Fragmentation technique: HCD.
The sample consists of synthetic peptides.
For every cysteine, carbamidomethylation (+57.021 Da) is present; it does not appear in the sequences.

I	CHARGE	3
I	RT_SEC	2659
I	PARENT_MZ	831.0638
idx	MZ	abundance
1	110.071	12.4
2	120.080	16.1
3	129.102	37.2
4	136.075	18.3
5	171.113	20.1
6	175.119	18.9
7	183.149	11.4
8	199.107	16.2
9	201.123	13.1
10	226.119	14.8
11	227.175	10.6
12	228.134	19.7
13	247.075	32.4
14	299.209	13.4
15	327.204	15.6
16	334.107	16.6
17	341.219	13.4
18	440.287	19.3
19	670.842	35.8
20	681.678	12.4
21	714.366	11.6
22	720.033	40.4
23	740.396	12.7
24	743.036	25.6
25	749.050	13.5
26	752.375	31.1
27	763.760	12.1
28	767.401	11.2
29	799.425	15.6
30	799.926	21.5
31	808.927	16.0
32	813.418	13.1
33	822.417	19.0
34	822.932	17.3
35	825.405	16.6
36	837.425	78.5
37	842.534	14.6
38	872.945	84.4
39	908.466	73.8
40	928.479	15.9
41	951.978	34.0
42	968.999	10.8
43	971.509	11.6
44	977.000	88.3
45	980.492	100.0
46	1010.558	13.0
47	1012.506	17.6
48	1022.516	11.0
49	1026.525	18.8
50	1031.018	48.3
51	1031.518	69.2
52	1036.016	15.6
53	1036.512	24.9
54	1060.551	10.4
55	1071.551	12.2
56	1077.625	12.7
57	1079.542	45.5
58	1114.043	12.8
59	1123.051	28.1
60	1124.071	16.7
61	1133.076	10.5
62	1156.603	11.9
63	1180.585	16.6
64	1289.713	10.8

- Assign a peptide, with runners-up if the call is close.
  MDSPTGSAAGLYPSSRSMFIPYR
P(correct): 99%
Other possibilities: -

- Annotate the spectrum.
  y18^2 980.492; y15^2 872.945; y14^2 837.425; y16^2 908.466; y19^2 iso1 1031.518; y19^2 1031.018; y20^2 1079.542; y20^3 720.033; y11^2 670.842; y17^2 951.978; b2 247.075; y12^2 752.375; y21^2 1123.051; internal GL 171.113; y1 175.119; immonium Y 136.075; b3 334.107; y22^2 1180.585; internal PT 199.107; immonium F 120.080; y21-H2O^2 1114.043; y9 1156.603